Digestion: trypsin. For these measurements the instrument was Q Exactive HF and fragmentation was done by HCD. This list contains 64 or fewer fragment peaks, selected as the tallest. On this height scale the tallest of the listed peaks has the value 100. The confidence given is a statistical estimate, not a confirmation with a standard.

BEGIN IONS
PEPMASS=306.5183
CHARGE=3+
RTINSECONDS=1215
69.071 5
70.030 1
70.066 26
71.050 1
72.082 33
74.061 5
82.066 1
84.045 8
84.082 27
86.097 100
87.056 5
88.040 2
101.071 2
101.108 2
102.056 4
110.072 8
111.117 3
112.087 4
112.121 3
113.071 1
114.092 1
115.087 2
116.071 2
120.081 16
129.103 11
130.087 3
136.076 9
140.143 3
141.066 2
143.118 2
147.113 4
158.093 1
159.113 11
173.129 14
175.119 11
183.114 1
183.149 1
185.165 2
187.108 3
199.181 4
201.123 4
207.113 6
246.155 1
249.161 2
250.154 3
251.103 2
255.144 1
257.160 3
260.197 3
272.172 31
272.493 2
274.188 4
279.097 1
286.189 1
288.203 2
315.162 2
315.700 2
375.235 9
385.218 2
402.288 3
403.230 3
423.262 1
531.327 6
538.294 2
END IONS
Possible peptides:
- SISVEVRK (prob. 98%)
Modifications: none
Share of listed intensity explained: 57%
Cleavages seen: 5 of 7
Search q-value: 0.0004
Labelled peaks: {"imm L/I": 86.097, "imm V": 72.082, "imm K-NH3": 84.082, "a2": 173.129, "internal SV-CO": 159.113, "y1-H2O": 129.103, "imm E-H2O": 84.045, "y4": 531.327, "y1²⁺": 74.061, "imm E": 102.056, "b2": 201.123, "imm R-NH3": 112.087, "y1": 147.113, "y1-NH3": 130.087, "y3": 402.288, "internal SV": 187.108, "y4-H2O²⁺": 257.160, "internal EVR": 385.218, "imm K": 101.108, "y5²⁺": 315.700, "b2-H2O": 183.114, "y2-NH3": 286.189}